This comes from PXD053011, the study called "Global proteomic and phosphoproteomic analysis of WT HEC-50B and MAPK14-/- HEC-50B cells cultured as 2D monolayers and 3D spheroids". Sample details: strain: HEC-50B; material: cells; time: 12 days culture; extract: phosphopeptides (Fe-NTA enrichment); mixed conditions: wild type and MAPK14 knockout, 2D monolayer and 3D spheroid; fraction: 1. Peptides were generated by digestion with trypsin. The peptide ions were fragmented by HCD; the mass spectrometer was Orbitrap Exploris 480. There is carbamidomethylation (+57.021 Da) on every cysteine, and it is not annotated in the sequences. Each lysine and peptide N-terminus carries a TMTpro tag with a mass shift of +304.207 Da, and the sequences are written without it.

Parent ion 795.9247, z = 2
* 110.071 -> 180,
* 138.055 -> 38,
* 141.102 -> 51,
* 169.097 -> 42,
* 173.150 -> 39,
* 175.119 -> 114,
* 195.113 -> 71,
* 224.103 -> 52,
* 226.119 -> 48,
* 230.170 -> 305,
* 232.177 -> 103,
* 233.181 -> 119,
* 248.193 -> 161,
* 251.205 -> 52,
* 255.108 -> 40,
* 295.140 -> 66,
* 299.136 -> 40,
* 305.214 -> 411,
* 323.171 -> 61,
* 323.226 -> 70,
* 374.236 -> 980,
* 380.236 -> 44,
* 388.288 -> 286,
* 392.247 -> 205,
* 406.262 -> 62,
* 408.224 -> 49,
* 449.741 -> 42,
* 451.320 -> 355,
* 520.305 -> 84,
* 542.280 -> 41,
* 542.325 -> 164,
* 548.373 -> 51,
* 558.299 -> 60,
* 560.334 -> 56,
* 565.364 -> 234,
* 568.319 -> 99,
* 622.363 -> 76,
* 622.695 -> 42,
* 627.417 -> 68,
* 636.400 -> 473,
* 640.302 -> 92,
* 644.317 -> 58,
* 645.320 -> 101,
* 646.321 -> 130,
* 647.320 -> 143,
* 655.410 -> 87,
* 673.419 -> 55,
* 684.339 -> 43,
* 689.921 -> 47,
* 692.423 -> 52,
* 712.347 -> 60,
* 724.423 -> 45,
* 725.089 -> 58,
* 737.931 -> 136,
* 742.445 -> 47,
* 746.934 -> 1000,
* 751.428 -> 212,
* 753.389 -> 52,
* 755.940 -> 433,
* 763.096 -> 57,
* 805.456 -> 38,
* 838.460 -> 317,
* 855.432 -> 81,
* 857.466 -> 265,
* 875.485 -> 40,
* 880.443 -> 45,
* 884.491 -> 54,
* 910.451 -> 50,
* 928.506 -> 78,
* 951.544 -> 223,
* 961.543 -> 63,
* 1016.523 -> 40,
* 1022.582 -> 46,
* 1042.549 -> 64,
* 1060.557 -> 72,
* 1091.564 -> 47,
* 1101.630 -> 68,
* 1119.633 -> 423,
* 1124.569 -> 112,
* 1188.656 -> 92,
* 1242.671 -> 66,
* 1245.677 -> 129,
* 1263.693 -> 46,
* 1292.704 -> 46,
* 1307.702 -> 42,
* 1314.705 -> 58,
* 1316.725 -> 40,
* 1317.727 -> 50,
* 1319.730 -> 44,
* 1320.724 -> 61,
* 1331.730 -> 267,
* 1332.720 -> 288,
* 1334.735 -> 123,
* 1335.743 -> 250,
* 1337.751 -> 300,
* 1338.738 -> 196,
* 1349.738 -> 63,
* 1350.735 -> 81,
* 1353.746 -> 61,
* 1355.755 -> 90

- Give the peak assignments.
  305.21 is cleaved tag; 451.32 is y1; 542.33 is b3-H3PO4; 565.36 is y2; 636.40 is y3; 640.30 is b3; 655.41 is b4-H3PO4; 742.45 is b5-H3PO4; 746.93 is precursor-H3PO4^2+; 751.43 is y4; 753.39 is b4; 838.46 is y5; 857.47 is b6-H3PO4; 928.51 is b7-H3PO4; 951.54 is y6; 1022.58 is y7; 1042.55 is b8-H3PO4; 1101.63 is y8-H2O; 1119.63 is y8

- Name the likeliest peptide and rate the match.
  1) S[Phospho]PALSDANK | confident, 99%

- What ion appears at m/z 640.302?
  The ion b3 gives the peak at m/z 640.302; it corresponds to the first 3 residues (SPA), charge 1+.

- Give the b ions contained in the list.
  b3 and b4.

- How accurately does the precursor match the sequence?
  Theory gives m/z 795.9228; the error is then +2.3 ppm.

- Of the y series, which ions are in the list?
  y1, y2, y3, y4, y5, y6, y7 and y8.